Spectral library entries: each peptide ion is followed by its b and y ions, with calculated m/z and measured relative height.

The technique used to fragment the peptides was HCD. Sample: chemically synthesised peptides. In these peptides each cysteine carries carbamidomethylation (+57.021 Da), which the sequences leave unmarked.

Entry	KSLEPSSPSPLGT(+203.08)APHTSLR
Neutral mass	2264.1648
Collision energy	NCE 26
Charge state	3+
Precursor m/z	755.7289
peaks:
[710.3944, 100] [y6]
[355.7008, 44] [y6 2+]
[458.2609, 35] [b4]
[913.4625, 25] [b9]
[781.4315, 16] [y7]
[1123.5994, 16] [b11]
[391.2194, 15] [y7 2+]
[904.4629, 14] [y16 2+]
[1352.7168, 13] [y11]
[729.3777, 11] [b7]
[895.4520, 9] [b16 2+]
[676.8621, 8] [y11 2+]
[476.2827, 7] [y4]
[1180.6208, 7] [b12]
[175.1190, 5] [y1]
[613.3416, 5] [y5]
[375.2350, 4] [y3]
[590.8140, 3] [b12 2+]
[288.2030, 2] [y2]
[329.2183, 2] [b3]
[505.7613, 2] [b10 2+]
[562.3033, 2] [b11 2+]
[642.3457, 2] [b6]
[778.3961, 2] [b14 2+]
[1010.5153, 2] [b10]
[1069.0422, 2] [y19 2+]
[1555.7850, 2] [b14]
[216.1343, 1] [b2]
[307.1745, 1] [y5 2+]
[555.3137, 1] [b5]
$$$$

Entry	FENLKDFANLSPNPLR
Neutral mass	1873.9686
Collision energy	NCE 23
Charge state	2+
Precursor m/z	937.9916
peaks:
[683.3835, 100] [y6]
[596.3515, 97] [y5]
[799.9361, 60] [y14 2+]
[1192.5997, 53] [b10]
[1279.6317, 46] [b11]
[1243.6429, 45] [y11]
[910.5105, 39] [y8]
[796.4676, 29] [y7]
[632.3402, 28] [b5]
[965.4727, 28] [b8]
[1128.6160, 27] [y10]
[894.4356, 25] [b7]
[385.2558, 23] [y3]
[981.5476, 22] [y9]
[175.1190, 21] [y1]
[747.3672, 19] [b6]
[277.1183, 13] [b2]
[1490.7274, 11] [b13]
[1079.5156, 10] [b9]
$$$$

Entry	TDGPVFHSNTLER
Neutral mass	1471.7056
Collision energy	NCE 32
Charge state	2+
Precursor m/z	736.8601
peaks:
[628.8228, 100] [y11 2+]
[856.4272, 95] [y7]
[1003.4955, 86] [y8]
[719.3682, 68] [y6]
[502.2514, 27] [y8 2+]
[600.3120, 24] [y10 2+]
[175.1190, 20] [y1]
[428.7172, 18] [y7 2+]
[1102.5640, 14] [y9]
[632.3362, 12] [y5]
[274.1034, 10] [b3]
[686.3362, 10] [y12 2+]
[1256.6382, 10] [y11]
[371.1561, 8] [b4]
[754.3519, 7] [b7]
[217.0819, 6] [b2]
[518.2933, 6] [y4]
[1199.6167, 5] [y10]
[1298.6012, 4] [b12]
$$$$

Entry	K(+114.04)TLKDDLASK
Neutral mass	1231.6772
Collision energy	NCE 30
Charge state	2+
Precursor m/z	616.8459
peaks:
[234.1448, 100] [y2]
[999.5469, 87] [b8]
[815.4258, 67] [b6]
[889.4989, 64] [y8]
[147.1128, 54] [y1]
[418.2660, 53] [y4]
[1086.5790, 45] [b9]
[928.5098, 43] [b7]
[776.4149, 42] [y7]
[305.1819, 37] [y3]
[990.5466, 31] [y9]
[457.2769, 28] [b3]
[648.3199, 22] [y6]
[533.2930, 19] [y5]
[344.1928, 16] [b2]
[700.3988, 16] [b5]
[500.2771, 14] [b8 2+]
[464.7585, 12] [b7 2+]
[543.7931, 10] [b9 2+]
[495.7769, 9] [y9 2+]
$$$$

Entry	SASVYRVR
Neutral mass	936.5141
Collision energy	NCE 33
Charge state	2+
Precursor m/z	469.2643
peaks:
[175.1190, 100] [y1]
[159.0764, 73] [b2]
[763.4097, 44] [b7]
[390.2298, 37] [y6 2+]
[664.3413, 37] [b6]
[246.1084, 34] [b3]
[779.4523, 30] [y6]
[425.7483, 27] [y7 2+]
[274.1874, 12] [y2]
[692.4202, 11] [y5]
[346.7137, 9] [y5 2+]
[430.2885, 6] [y3]
[297.1795, 5] [y4 2+]
$$$$

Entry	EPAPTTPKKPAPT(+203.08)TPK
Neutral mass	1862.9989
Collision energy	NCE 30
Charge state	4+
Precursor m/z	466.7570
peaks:
[244.1656, 100] [y2]
[522.9628, 77] [y13 3+]
[634.3665, 73] [y10 2+]
[546.6418, 24] [y14 3+]
[746.3931, 17] [y5]
[345.2133, 14] [y3]
[147.1128, 12] [y1]
[457.7451, 12] [y7 2+]
[373.7002, 10] [y5 2+]
[649.3403, 9] [y4]
[684.8903, 8] [y11 2+]
[914.4829, 8] [y7]
[490.6118, 5] [y12 3+]
[735.4141, 5] [y12 2+]
$$$$

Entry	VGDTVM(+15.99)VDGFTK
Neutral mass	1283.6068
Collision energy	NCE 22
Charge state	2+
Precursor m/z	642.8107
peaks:
[813.3811, 100] [y7]
[912.4495, 42] [y8]
[373.1718, 32] [b4]
[666.3457, 30] [y6]
[567.2773, 29] [y5]
[1185.5457, 29] [y11]
[472.2402, 27] [b5]
[564.7657, 27] [y10 2+]
[593.2764, 25] [y11 2+]
[272.1241, 24] [b3]
[1013.4972, 22] [y9]
[452.2504, 19] [y4]
[248.1605, 16] [y2]
[1128.5242, 15] [y10]
[507.2522, 12] [y9 2+]
[619.2756, 11] [b6]
[833.3710, 11] [b8]
[718.3440, 10] [b7]
[157.0972, 9] [b2]
[147.1128, 8] [y1]
[456.7284, 7] [y8 2+]
[1037.4608, 7] [b10]
[1138.5085, 5] [b11]
[395.2289, 3] [y3]
$$$$

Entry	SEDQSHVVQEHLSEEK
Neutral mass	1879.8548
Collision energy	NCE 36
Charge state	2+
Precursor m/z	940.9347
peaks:
[492.2300, 100] [y4]
[783.3268, 85] [b7]
[684.2584, 78] [b6]
[1098.5426, 66] [y9]
[217.0819, 56] [b2]
[742.3730, 44] [y6]
[882.3952, 44] [b8]
[605.3141, 43] [y5]
[1139.4963, 40] [b10]
[1197.6110, 34] [y10]
[638.7812, 33] [b11 2+]
[276.1554, 32] [y2]
[999.4742, 31] [y8]
[871.4156, 24] [y7]
[1010.4537, 23] [b9]
[147.1128, 22] [y1]
[332.1089, 20] [b3]
[1334.6699, 19] [y11]
[695.3233, 17] [b12 2+]
[1276.5553, 17] [b11]
[667.8386, 13] [y11 2+]
[405.1980, 12] [y3]
[460.1674, 12] [b4]
[547.1995, 12] [b5]
[1421.7019, 6] [y12]
[738.8393, 5] [b13 2+]
[803.3606, 5] [b14 2+]
[711.3546, 4] [y12 2+]
[867.8819, 4] [b15 2+]
$$$$

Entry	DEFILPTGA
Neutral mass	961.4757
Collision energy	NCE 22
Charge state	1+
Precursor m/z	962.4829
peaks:
[345.1768, 100] [y4]
[505.2293, 53] [b4]
[618.3134, 42] [b5]
[458.2609, 25] [y5]
[392.1452, 15] [b3]
[873.4352, 4] [b8]
[571.3450, 3] [y6]
[715.3661, 2] [b6]
[718.4134, 2] [y7]
[816.4138, 2] [b7]
$$$$

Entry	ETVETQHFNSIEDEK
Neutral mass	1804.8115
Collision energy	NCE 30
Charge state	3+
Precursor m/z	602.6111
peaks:
[738.8337, 100] [y12 2+]
[674.3124, 81] [y11 2+]
[788.3679, 60] [y13 2+]
[559.7593, 52] [y9 2+]
[276.1554, 47] [y2]
[981.4524, 33] [y8]
[1118.5112, 29] [y9]
[834.3840, 25] [y7]
[520.2249, 24] [y4]
[560.2562, 23] [b5]
[147.1128, 22] [y1]
[391.1823, 19] [y3]
[231.0975, 18] [b2]
[720.3410, 17] [y6]
[633.3090, 12] [y5]
[838.8917, 5] [y14 2+]
[330.1660, 3] [b3]
[623.7886, 3] [y10 2+]
$$$$

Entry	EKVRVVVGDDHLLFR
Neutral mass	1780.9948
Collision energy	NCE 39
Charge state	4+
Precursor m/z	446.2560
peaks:
[435.2714, 100] [y3]
[548.3555, 87] [y4]
[175.1190, 50] [y1]
[322.1874, 34] [y2]
[486.7485, 27] [y8 2+]
[343.2108, 26] [y5 2+]
[685.4144, 16] [y5]
[400.7243, 15] [y6 2+]
[536.2827, 10] [y9 2+]
[972.4897, 10] [y8]
[458.2378, 6] [y7 2+]
[508.9597, 5] [y13 3+]
[513.3143, 5] [b4]
[800.4413, 5] [y6]
[612.3828, 3] [b5]
[711.4512, 3] [b6]
[915.4683, 3] [y7]
[475.9369, 2] [y12 3+]
[585.8170, 2] [y10 2+]
[1071.5582, 2] [y9]
[1097.5950, 2] [b10]
[356.2292, 1] [b6 2+]
[357.2133, 1] [b3]
[551.6580, 1] [y14 3+]
$$$$